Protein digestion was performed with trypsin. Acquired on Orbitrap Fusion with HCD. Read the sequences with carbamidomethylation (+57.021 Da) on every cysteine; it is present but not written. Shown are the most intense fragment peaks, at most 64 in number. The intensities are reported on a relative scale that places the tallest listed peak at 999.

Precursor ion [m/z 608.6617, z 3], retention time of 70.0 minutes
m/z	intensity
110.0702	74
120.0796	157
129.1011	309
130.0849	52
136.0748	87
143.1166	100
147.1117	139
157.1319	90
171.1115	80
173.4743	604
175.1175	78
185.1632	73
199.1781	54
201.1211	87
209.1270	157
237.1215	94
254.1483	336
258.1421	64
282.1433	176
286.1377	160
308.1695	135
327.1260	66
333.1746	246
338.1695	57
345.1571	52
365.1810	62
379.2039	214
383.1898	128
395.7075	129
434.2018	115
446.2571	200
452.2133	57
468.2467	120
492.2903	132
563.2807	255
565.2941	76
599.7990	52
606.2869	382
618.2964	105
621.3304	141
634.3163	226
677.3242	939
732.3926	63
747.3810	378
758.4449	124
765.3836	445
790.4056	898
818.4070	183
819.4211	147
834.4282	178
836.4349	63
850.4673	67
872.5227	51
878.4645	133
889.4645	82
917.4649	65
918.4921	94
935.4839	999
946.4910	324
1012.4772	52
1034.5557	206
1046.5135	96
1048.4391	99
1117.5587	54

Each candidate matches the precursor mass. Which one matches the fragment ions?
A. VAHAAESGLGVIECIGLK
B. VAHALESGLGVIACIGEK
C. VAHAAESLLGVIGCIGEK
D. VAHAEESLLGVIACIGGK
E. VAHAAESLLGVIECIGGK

VAHALESGLGVIACIGEK, labeled B. Matching b and y ions: 5 for A, 18 for B, 7 for C, 4 for D and 4 for E.

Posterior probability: 99%
Peak annotations: y1 = 147.1117; y3 = 333.1746; y4 = 446.2571; y5 = 606.2869; y6 = 677.3242; y7 = 790.4056; y7^2+ = 395.7075; y9 = 946.4910; b2 = 171.1115; b3 = 308.1695; b4 = 379.2039; b5 = 492.2903; b6 = 621.3304; b8 = 765.3836; b9 = 878.4645; b10 = 935.4839; b10^2+ = 468.2467; b11 = 1034.5557; y1-18 = 129.1011; y1-17 = 130.0849; y2-18 = 258.1421; a2 = 143.1166; a9 = 850.4673; internal IAC = 345.1571; immonium H = 110.0702